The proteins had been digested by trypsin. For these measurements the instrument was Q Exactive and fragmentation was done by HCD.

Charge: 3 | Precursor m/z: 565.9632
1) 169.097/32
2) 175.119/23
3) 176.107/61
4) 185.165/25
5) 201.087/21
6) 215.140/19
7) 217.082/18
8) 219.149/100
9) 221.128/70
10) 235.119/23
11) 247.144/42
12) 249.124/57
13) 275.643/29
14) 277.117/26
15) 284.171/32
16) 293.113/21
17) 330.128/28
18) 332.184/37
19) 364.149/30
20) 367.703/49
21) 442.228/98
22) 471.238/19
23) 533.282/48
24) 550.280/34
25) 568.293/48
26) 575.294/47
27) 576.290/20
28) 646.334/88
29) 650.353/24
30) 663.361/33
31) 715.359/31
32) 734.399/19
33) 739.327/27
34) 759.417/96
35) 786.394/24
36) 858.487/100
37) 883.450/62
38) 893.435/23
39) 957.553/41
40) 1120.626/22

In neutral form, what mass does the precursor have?
1694.868 Da [(m/z − 1.00728) × 3].

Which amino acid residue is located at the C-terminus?
Lysine (K).

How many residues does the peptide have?
It has 15 residues.

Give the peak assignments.
284.171 y2 +HK, 575.294 y5 +SGF, 646.334 y6 +A, 759.417 y7 +L, 858.487 y8 +V, 957.553 y9 +V, 1120.626 y10 +Y, 247.144 b2 +VF, 739.327 b6, 471.238 y4-NH3, 219.149 a2, 330.128 int EAE, 364.149 int AEY

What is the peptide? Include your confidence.
1. VFEAEYVVLASGFHK | almost certain

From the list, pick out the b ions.
b2 and b6.

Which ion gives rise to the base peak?
m/z 219.149 = a2; the first 2 residues (VF), charge 1+, minus CO.